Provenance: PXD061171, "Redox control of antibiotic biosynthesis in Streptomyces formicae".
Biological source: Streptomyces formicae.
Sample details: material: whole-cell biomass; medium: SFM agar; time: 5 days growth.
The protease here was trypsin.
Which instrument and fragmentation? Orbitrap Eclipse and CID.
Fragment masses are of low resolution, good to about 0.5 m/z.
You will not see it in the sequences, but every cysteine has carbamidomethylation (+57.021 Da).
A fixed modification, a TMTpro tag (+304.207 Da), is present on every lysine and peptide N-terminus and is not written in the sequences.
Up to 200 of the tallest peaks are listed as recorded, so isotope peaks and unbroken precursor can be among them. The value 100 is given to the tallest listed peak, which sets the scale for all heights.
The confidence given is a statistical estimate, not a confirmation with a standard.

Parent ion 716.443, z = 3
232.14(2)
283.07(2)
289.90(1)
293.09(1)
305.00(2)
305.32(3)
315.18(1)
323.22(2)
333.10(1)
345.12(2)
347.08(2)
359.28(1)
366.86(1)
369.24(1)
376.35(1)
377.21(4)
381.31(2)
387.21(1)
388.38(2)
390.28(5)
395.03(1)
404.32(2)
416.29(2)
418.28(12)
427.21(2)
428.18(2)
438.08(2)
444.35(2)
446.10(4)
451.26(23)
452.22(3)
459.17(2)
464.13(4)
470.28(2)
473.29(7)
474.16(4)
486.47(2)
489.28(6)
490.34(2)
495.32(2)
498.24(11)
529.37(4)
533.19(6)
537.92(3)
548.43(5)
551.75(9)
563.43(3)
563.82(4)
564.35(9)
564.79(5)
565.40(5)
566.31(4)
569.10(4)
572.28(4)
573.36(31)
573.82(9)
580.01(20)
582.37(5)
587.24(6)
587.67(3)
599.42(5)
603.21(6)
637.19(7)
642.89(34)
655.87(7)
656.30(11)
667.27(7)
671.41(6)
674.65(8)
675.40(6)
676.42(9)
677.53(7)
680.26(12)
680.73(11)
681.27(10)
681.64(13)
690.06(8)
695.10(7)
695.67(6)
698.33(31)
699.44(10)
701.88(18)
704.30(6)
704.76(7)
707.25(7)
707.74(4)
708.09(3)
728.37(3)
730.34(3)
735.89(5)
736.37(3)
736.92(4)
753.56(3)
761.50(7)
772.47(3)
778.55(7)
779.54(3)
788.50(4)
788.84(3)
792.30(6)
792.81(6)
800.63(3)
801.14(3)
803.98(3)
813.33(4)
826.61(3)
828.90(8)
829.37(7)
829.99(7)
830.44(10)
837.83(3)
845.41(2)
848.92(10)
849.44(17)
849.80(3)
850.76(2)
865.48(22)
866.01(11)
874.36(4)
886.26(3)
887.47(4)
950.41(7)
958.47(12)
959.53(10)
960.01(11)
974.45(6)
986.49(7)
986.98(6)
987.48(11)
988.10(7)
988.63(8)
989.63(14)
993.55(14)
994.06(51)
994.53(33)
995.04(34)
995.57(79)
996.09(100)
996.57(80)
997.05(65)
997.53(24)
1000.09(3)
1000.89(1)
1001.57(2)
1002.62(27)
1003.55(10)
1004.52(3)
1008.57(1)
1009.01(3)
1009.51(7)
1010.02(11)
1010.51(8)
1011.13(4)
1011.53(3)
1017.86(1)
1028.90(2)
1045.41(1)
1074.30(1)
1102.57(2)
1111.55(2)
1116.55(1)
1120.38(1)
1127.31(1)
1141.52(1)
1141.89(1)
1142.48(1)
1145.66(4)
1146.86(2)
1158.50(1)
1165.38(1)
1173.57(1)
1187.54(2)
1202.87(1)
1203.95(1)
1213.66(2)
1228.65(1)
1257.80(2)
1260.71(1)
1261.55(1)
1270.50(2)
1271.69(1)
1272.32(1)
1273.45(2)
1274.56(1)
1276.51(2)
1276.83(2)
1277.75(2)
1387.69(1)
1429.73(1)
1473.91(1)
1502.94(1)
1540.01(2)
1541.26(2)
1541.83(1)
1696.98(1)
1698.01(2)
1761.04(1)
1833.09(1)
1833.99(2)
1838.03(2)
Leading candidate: LAWLVDRPNTLIK (firm)
Theoretical neutral mass: 2146.3123 Da; Cleavages seen: 11 of 12; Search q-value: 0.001; Protein match: Transaldolase (tal, A0A291Q5R4); Protein positions: 128-140; Protein's organism: Streptomyces formicae; Termini: one end was not made by the enzyme; Residues whose order the peaks leave open: P8-N9
Peak labels: {"451.26": "y1", "564.35": "y2", "778.55": "y4", "989.63": "y6", "495.32": "y6++", "1145.66": "y7", "573.36": "y7++", "680.26": "y9++", "830.44": "y11++", "865.48": "y12++", "418.28": "b1", "489.28": "b2", "675.40": "b3", "788.50": "b4", "887.47": "b5", "1002.62": "b6", "580.01": "b7++", "735.89": "b10++", "849.44": "b12++", "676.42": "b9-H2O++", "452.22": "y1 M+1", "490.34": "b2 M+1", "779.54": "y4 M+1", "1003.55": "b6 M+1", "1146.86": "y7 M+1"}